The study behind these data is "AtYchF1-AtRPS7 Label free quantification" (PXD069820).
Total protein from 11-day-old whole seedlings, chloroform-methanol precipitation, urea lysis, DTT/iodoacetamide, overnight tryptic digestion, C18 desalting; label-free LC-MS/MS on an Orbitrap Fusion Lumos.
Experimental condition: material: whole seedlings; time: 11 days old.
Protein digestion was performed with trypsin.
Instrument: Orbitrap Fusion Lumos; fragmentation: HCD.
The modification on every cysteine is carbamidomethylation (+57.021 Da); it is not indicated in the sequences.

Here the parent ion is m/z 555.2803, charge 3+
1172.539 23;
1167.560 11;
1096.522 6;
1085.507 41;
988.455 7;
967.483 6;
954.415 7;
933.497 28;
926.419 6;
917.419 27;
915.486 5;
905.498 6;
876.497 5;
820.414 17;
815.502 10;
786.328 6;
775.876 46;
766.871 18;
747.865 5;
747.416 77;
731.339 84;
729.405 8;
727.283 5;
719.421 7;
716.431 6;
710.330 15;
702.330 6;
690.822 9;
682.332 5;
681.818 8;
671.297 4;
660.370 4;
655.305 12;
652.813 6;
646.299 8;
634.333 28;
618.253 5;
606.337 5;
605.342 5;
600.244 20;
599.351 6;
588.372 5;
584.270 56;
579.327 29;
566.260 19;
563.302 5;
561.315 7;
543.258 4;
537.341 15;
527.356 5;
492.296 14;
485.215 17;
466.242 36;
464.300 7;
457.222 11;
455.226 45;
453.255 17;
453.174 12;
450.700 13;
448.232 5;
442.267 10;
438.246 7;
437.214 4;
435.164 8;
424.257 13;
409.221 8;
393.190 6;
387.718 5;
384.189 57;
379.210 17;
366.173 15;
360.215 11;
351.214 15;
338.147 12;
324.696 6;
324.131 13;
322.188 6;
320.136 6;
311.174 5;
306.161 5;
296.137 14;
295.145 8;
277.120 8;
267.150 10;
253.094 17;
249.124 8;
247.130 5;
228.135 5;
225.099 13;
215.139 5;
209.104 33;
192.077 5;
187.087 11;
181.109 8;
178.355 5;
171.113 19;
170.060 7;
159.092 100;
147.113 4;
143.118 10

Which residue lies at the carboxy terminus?
L/I, leucine or isoleucine.

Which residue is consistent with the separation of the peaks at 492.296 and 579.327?
The spacing comes out at 87.031. That corresponds to serine (S), residue mass 87.032.

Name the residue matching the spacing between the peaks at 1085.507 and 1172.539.
Gap of 87.032 observed, consistent with residue mass 87.032 for serine (S).

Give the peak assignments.
143.12: a(2) | 159.09: imm W | 171.11: b(2) | 181.11: internal-AH-CO | 209.10: internal-AH | 225.10: internal-HS | 247.13: y(2) | 249.12: internal-FE-CO | 253.09: internal-HD | 277.12: internal-FE | 296.14: internal-AHS | 320.14: internal-EAH-H2O | 322.19: internal-IAH | 324.13: internal-AHD | 338.15: internal-EAH | 366.17: y(6)++ | 379.21: internal-GIAH | 384.19: y(3) | 393.19: internal-AHSP | 409.22: internal-IAHS | 437.21: y(4)-H2O | 453.17: internal-EAHD | 455.23: y(4) | 464.30: a(5) | 485.22: internal-FEAH | 492.30: b(5) | 543.26: y(9)++ | 561.32: b(6)-H2O | 566.26: y(5)-H2O | 579.33: b(6) | 584.27: y(5) | 646.30: y(11)-H2O++ | 655.31: y(11)++ | 681.82: y(12)-H2O++ | 690.82: y(12)++ | 702.33: internal-PAWFEA | 719.42: a(8) | 729.41: b(8)-H2O | 731.34: y(6) | 747.42: b(8) | 766.87: b(14)++ | 775.88: y(14)++ | 905.50: a(9) | 915.49: b(9)-H2O | 917.42: y(7) | 933.50: b(9) | 988.46: y(8) | 1085.51: y(9) | 1172.54: y(10)

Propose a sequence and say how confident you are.
* IGIAHSPAWFEAHDL (prob. 0.99)

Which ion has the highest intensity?
The m/z 159.092 peak is imm W, meaning the immonium ion of tryptophan.

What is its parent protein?
Beta-glucosidase 23 (BGLU23, Q9SR37), residues 268 to 282; number of other genes with the same peptide: 2.

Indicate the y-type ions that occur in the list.
y2, y3, y4, y5, y6, y7, y8, y9, y10, y11, y12 and y14.

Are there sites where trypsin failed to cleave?
Zero missed sites.